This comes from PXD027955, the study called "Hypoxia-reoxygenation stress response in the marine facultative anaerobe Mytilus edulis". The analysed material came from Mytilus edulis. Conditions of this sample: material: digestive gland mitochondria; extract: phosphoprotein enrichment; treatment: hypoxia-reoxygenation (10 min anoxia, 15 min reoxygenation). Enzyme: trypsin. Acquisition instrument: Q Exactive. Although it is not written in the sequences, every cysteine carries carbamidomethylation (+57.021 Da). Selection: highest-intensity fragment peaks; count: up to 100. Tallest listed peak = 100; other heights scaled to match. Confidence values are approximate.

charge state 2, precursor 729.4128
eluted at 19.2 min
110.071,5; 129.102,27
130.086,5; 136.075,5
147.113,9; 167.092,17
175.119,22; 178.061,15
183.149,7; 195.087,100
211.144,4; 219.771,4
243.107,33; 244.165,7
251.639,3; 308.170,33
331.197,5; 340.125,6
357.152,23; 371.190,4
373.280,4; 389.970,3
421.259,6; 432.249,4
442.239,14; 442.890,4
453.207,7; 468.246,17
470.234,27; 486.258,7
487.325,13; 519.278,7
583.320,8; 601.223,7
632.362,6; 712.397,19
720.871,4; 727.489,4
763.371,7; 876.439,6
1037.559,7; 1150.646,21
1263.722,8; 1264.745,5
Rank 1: GHILYNKEDIKK
Assignment confidence: strong
Modifications: none; Chemical formula: C66H108N18O19; Calculated monoisotopic mass: 1456.8038 Da; Precursor mass error: +5.0 ppm; Bonds covered: 5 of 11; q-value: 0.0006; Protein: TMED10 (MEDL_6858, A0A8S3QAN6); Residues the ladder does not order: G1-H2, Y5-K7, E8-K11
Assigned peaks: 110.071 is immonium H, 129.102 is y1-H2O, 130.086 is y1-NH3, 136.075 is immonium Y, 147.113 is y1, 167.092 is a2, 195.087 is b2, 308.170 is b3, 421.259 is b4, 486.258 is int(KEDI), 519.278 is y8^2, 632.362 is y5, 1037.559 is y8, 1150.646 is y9, 1263.722 is y10